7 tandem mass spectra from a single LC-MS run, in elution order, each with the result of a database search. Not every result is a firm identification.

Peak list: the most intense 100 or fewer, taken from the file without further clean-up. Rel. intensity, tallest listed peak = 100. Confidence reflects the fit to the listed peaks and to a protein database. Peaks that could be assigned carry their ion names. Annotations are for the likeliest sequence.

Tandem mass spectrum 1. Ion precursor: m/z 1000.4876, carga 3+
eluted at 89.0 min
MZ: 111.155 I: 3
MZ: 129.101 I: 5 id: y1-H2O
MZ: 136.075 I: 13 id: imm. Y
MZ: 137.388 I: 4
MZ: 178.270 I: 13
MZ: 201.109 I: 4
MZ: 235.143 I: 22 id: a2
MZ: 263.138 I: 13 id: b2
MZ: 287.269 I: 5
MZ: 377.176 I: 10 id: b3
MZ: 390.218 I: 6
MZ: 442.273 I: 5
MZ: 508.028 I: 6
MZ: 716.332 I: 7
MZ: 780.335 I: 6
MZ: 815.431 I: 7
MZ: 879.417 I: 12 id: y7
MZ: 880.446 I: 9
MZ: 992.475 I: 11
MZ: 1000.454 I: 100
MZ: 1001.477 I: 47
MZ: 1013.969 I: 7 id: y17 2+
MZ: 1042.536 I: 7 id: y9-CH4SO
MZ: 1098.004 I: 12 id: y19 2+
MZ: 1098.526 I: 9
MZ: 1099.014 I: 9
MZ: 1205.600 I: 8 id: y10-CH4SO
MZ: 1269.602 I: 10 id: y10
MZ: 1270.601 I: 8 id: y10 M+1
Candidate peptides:
- YVNAATGKPAPMISDDVYNIVM[+15.9949]ENKDK | tentative, 60%
- other | tentative, 40%
Observed mass: 2998.441 Da

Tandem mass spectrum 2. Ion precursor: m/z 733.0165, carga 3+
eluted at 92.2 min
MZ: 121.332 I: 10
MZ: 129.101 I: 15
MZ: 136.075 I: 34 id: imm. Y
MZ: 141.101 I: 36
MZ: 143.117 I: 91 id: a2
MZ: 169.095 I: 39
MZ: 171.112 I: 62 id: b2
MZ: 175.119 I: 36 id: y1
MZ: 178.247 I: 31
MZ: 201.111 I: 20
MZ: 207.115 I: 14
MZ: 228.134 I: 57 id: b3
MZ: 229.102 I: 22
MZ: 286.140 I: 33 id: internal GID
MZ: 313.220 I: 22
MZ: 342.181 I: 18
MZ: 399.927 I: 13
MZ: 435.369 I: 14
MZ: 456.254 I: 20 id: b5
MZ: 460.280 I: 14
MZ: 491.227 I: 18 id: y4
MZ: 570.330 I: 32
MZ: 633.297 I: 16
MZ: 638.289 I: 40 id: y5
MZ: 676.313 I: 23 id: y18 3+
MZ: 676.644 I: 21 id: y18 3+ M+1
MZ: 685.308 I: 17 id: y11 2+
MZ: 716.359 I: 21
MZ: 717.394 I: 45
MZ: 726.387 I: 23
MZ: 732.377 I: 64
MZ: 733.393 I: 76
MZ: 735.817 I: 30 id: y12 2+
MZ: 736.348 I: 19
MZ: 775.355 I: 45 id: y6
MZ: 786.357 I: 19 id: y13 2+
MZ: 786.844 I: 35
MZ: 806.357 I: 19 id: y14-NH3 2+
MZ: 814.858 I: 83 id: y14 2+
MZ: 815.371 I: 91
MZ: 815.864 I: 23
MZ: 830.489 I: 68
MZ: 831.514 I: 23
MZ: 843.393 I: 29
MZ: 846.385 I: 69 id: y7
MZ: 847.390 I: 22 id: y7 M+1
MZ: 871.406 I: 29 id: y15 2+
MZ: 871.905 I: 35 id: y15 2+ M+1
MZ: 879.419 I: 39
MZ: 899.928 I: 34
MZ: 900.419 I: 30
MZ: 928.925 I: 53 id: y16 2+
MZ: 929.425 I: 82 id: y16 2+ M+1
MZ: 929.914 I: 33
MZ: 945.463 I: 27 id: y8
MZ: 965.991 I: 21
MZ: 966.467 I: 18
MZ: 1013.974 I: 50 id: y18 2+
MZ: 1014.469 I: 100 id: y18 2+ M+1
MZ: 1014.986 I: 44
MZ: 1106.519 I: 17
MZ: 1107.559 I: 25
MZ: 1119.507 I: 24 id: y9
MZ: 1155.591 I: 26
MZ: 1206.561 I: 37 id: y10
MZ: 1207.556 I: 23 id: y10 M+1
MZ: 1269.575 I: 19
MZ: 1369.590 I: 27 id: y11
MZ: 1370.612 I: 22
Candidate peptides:
- AVGIDLGTTYSC[+71.0371]VAHFSNDR | good, 90%
Observed mass: 2196.028 Da

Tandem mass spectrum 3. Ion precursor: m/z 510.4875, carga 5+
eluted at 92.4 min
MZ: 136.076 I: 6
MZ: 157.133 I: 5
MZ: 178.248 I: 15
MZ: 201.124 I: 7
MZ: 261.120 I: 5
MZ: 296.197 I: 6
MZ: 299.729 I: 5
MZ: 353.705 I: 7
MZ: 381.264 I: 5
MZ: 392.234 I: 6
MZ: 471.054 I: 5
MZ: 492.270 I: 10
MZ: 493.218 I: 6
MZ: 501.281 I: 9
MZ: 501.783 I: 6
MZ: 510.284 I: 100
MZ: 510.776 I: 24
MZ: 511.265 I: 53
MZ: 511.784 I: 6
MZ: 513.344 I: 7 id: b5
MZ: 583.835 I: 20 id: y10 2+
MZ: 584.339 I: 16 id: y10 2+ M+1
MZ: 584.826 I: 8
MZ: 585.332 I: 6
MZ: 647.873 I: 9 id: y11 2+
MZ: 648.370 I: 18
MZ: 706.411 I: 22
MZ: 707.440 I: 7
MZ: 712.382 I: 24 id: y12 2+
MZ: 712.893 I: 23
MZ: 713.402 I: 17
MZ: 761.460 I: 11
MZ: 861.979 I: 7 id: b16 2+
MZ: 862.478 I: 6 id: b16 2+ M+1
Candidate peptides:
- GKTLLEAIDAIEQPSRPTDKPLR | tentative, 60%
- other | tentative, 40%
Observed mass: 2547.401 Da

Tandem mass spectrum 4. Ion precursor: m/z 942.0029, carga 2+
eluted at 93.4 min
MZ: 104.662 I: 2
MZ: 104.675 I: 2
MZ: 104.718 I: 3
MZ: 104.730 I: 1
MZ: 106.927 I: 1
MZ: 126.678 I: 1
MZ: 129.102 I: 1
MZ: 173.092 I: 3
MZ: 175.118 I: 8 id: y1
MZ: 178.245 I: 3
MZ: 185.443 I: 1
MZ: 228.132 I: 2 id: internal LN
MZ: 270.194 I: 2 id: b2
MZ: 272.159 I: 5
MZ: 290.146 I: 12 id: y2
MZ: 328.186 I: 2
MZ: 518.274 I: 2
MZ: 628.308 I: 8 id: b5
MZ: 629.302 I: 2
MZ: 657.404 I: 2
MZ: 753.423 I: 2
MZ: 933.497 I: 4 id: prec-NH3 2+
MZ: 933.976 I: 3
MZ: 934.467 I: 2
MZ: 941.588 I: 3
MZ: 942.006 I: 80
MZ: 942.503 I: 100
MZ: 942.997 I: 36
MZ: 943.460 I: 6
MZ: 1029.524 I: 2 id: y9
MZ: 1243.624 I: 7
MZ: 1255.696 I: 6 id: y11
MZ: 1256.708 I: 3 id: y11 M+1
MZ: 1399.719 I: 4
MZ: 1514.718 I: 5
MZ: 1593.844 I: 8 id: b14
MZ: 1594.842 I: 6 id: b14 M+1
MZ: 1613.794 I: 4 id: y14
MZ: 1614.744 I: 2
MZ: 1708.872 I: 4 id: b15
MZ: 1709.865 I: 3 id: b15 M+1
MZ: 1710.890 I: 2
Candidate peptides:
- IRNEDLLNLNVALDDR | good, 90%
Error: +0.2 ppm
Backbone bonds with an ion: 5 of 15
Observed mass: 1881.991 Da
Residues the ladder does not order: I1-R2, N3-D5, N8-D14

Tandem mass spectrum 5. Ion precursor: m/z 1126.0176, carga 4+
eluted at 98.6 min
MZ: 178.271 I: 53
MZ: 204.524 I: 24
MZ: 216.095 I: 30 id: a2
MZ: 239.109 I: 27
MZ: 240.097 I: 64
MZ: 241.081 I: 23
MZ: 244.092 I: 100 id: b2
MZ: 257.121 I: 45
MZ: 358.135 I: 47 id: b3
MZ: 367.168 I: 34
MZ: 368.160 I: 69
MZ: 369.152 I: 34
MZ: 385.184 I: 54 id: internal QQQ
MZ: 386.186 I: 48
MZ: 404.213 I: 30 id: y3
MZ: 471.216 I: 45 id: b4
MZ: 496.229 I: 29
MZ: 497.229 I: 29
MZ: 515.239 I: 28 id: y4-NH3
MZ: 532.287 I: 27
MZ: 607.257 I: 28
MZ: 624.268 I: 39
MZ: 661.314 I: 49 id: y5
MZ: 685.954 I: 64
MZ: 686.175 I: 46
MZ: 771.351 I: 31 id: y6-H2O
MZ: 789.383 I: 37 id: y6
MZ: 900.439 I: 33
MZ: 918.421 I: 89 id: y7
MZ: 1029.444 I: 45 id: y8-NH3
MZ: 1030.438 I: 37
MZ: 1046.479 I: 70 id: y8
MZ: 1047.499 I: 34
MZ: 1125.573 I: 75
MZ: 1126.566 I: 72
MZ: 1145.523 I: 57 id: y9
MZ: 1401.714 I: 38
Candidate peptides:
- NENLFLSDLSHFSADQEQQQQQQQQQQQVQEQEQEQK | good, 90%
Error: -0.8 ppm
Backbone bonds with an ion: 9 of 36
Observed mass: 4500.041 Da
Residues the ladder does not order: N1-E2, F5-Q28, E33-Q34, E35-K37

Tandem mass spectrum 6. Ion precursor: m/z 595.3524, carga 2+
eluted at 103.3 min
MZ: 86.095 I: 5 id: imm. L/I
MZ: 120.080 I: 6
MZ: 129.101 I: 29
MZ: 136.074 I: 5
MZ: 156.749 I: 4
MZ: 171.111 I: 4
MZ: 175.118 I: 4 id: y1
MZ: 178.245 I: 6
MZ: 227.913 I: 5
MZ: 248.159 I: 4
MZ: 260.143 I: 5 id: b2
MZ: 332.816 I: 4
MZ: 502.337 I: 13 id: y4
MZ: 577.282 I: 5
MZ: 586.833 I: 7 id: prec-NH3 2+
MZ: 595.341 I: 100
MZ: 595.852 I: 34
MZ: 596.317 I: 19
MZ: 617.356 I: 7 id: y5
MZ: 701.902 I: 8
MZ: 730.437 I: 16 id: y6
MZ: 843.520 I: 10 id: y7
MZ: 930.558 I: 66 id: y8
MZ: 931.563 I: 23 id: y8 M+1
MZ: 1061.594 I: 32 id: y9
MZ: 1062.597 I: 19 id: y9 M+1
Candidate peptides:
- KMSLIDLLTR | firm, 99%
Error: +0.2 ppm
Backbone bonds with an ion: 7 of 9
Observed mass: 1188.690 Da
Residues the ladder does not order: L7-T9

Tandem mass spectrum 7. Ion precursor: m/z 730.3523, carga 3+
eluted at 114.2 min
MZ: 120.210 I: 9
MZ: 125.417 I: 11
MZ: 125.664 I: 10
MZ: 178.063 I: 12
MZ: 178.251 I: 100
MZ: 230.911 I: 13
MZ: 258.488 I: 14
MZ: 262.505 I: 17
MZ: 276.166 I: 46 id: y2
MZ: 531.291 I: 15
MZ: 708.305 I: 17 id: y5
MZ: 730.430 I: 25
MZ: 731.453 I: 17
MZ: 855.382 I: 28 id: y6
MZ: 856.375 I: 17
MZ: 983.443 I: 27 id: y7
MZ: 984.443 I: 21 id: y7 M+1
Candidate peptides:
- QVLDMTYELIQFMWDTR | good, 90%
Error: +0.8 ppm
Backbone bonds with an ion: 4 of 16
Observed mass: 2188.035 Da
Residues the ladder does not order: Q1-I10, M13-D15, T16-R17

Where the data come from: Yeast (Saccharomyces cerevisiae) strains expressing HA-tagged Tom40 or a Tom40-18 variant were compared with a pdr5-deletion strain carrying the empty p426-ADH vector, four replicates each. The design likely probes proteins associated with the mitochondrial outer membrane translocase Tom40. Cleavage enzyme: trypsin. Which fragmentation method? HCD.